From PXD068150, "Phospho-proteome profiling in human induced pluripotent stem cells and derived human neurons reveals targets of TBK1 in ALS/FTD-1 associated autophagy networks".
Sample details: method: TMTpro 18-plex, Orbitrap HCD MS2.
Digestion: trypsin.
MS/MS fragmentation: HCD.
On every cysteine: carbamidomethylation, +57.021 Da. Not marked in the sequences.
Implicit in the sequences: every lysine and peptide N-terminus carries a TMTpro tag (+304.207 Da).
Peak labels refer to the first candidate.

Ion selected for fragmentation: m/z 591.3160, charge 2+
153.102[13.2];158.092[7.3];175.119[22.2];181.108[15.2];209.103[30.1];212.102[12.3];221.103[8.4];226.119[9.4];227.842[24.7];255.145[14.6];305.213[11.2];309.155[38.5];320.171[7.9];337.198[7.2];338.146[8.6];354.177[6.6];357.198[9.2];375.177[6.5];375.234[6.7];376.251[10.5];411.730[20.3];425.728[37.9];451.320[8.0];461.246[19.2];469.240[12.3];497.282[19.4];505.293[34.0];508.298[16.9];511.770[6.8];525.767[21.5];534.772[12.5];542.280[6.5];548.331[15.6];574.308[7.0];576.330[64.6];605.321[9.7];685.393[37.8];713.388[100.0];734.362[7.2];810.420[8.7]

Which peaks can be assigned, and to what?
469.240 = y4; 376.251 = b1 +A; 505.293 = b2 +E; 576.330 = b3 +A; 713.388 = b4 +H; 357.198 = b4++; 425.728 = b5++ +H; 461.246 = b6++ +A; 525.767 = b7++ +E; 226.119 = y4-H2O++; 548.331 = a3; 685.393 = a4; 181.108 = int. AH-CO; 209.103 = int. AH; 338.146 = int. EAH; 305.213 = cleaved tag

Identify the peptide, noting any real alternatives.
* AEAHHAEL | 0.98